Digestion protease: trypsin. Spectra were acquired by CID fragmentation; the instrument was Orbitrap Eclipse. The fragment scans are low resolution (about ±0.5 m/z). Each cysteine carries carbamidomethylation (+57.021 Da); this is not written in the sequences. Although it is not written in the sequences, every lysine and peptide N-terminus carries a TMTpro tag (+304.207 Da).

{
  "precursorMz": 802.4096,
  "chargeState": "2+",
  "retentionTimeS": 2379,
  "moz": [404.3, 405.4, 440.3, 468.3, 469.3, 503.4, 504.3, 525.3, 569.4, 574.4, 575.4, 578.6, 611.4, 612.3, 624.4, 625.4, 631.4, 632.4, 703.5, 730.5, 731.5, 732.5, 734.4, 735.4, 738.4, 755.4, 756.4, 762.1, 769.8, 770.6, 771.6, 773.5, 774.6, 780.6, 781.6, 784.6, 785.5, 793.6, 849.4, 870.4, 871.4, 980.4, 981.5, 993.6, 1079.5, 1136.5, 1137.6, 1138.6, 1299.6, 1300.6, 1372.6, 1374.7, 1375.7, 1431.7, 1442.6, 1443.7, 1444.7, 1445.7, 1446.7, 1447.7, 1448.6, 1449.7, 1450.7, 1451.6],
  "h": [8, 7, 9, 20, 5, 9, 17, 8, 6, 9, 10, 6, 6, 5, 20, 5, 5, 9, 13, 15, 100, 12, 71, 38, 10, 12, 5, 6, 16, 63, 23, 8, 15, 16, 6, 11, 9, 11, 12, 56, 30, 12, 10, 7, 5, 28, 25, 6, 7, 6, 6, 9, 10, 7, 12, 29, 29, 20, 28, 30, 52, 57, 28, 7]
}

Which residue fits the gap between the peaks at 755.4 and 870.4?
The gap amounts to 115.0; the matching residue is aspartate (D) at residue mass 115.0.

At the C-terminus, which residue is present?
R, arginine.

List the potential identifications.
- YGVMDTTTAQGR	99%

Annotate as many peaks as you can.
  734.4 y7
  870.4 b5
  735.4 y7 M+1
  871.4 b5 M+1
  1136.5 y11
  1137.6 y11 M+1
  624.4 b3
  468.3 b1
  849.4 y8
  755.4 b4
  980.4 y9
  793.6 prec-H2O²⁺
  738.4 b4-NH3
  440.3 a1
  525.3 b2
  1372.6 b10
  469.3 b1 M+1
  1079.5 y10
  756.4 b4 M+1
  625.4 b3 M+1

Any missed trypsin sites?
There are none.